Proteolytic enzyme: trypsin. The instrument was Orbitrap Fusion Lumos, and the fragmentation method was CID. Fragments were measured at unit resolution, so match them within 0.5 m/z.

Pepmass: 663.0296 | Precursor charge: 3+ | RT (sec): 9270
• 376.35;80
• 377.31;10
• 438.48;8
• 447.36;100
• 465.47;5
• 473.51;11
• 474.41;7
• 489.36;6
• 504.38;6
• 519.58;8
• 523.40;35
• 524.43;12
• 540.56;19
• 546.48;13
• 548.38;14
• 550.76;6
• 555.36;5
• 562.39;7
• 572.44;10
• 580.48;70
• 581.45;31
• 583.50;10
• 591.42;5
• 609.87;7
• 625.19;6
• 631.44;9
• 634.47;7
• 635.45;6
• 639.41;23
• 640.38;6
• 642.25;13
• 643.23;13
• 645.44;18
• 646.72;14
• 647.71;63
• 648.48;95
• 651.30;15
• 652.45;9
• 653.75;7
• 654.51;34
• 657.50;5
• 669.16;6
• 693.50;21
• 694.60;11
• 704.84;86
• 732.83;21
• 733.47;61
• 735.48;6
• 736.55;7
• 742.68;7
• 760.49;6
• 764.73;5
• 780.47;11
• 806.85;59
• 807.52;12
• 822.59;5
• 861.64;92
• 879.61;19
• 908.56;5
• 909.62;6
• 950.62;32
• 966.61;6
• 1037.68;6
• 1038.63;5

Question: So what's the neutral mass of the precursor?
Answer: 1986.067 Da, i.e. (m/z − 1.00728) × 3.

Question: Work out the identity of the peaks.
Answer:
* 376.35 = y1
* 377.31 = y1 M+1
* 519.58 = b8++
* 523.40 = y2
* 524.43 = y2 M+1
* 562.39 = y3-H2O
* 572.44 = b4
* 580.48 = y3
* 581.45 = y3 M+1
* 583.50 = b9++
* 591.42 = y8++
* 647.71 = b10++
* 693.50 = y4
* 694.60 = y4 M+1
* 704.84 = b11++
* 732.83 = b12++
* 735.48 = b5
* 806.85 = b13++
* 822.59 = y5
* 950.62 = y6
* 966.61 = b7
* 1037.68 = b8

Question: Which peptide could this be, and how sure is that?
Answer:
1. (tmt)-TAAVYAC(cam)AQELGFK(tmt) [0.99]

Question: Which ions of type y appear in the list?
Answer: y1, y2, y3, y4, y5, y6 and y8.

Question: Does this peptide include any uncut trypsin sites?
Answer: Missed sites: 0.